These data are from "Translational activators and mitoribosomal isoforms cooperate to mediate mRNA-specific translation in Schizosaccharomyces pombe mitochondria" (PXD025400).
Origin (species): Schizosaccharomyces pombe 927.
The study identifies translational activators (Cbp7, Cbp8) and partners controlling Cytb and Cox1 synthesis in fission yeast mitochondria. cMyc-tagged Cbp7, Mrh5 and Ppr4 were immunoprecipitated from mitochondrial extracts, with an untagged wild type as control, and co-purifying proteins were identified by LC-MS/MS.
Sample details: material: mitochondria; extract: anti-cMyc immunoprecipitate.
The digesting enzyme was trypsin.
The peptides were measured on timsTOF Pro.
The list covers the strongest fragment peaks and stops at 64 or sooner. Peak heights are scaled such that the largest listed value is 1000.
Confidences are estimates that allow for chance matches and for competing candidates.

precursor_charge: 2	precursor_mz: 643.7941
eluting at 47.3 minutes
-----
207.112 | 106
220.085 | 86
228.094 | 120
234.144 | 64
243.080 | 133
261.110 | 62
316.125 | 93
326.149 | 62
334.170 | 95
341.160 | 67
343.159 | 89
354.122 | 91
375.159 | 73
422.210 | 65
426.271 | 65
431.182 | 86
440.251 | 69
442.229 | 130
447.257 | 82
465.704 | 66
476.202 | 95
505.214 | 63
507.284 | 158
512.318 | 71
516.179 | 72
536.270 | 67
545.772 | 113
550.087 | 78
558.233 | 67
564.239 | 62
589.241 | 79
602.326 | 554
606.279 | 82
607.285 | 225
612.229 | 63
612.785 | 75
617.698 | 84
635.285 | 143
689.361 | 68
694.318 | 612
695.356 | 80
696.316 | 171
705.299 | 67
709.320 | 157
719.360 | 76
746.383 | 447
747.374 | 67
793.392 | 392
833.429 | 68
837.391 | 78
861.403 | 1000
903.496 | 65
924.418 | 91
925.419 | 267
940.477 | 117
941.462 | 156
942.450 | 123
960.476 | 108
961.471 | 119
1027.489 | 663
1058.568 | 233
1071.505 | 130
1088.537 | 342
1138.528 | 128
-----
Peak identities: y_5 = 447.257, y_6 +C(cam) = 607.285, y_7 +S = 694.318, y_8 +V = 793.392, y_10 +SF = 1027.489, y_11-NH3 = 1138.528, b_2-NH3 = 243.080, b_4-H2O = 476.202, p-NH3²⁺ = 635.285
Interpretation: MQSFVSC(cam)ASAAK, 0.90
Mods: carbamidomethylation on C7 | Chemical formula: C53H87N15O18S2 | Theoretical neutral mass: 1285.5795 Da | Mass error: -4.5 ppm | Intensity explained: 26% | Protein's organism: Schizosaccharomyces pombe | Order not shown by the fragments: M1-Q2, S3-F4, A8-K12